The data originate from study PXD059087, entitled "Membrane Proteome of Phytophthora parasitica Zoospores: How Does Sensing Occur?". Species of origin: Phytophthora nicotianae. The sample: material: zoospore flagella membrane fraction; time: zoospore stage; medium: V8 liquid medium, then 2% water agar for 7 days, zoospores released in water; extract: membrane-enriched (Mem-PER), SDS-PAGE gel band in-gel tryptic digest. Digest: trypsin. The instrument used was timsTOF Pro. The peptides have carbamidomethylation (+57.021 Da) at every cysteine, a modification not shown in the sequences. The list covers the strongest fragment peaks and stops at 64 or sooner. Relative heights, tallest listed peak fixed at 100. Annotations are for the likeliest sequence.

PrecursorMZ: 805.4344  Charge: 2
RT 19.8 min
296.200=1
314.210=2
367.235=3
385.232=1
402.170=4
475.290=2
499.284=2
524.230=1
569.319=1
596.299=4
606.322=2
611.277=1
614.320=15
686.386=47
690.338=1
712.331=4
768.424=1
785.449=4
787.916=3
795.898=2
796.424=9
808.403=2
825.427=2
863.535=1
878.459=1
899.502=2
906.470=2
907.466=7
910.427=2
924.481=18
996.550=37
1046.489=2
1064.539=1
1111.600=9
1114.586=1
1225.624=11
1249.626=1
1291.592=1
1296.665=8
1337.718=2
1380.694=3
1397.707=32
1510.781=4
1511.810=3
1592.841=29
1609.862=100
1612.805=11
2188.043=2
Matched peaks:
296.200,b3-18
314.210,b3
367.235,b4-18
475.290,y4
499.284,b5
596.299,b6-18
614.320,b6
686.386,y6
768.424,y7-17
785.449,y7
796.424,precursor-18^2
899.502,y8
906.470,b9-18
907.466,b9-17
924.481,b9
996.550,y9
1225.624,y11
1249.626,b12
1296.665,y12
1380.694,y13-17
1397.707,y13
1510.781,y14
1609.862,precursor
Potential peptides: {"VLTANDPNVPNNITK": "99%"}
Modified residues: none
Chemical formula: C69H116N20O24
Monoisotopic mass: 1608.8471 Da
Mass error: +4.4 ppm
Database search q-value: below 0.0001